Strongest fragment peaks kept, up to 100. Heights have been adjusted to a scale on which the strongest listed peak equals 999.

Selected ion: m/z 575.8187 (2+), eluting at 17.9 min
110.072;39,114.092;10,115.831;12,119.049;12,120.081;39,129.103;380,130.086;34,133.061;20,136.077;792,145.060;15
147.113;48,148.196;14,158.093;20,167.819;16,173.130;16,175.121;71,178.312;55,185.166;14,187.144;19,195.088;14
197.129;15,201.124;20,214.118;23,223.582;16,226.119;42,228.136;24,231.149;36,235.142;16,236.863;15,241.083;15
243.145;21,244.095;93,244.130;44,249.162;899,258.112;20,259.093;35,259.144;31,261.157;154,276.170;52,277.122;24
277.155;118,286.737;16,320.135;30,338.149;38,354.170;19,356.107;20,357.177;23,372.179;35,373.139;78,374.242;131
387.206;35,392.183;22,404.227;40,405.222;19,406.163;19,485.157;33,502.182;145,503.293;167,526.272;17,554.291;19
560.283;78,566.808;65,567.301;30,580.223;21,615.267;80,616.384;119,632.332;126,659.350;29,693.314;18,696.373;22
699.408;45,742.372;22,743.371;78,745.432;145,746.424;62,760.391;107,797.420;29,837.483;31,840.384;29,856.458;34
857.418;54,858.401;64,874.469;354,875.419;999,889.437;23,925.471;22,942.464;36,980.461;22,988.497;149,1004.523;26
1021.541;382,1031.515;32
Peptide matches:
1) IYQQLVQMK, probability 0.80
Peaks accounted for: y1-H2O = 129.103 | y1-NH3 = 130.086 | imm(Y) = 136.077 | y1 = 147.113 | a2 = 249.162 | b2-H2O = 259.144 | b2 = 277.155 | b3-H2O = 387.206 | parent-H2O++ = 566.808 | parent-NH3++ = 567.301 | b6 = 745.432 | y6 = 746.424 | b7-NH3 = 856.458 | b8 = 1004.523

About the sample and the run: The sample was sourced from Mus musculus. Sample details: strain: HEK293T; material: immunoprecipitate from cells. The digest was prepared with trypsin. Recorded with HCD fragmentation (instrument: Orbitrap Fusion Lumos).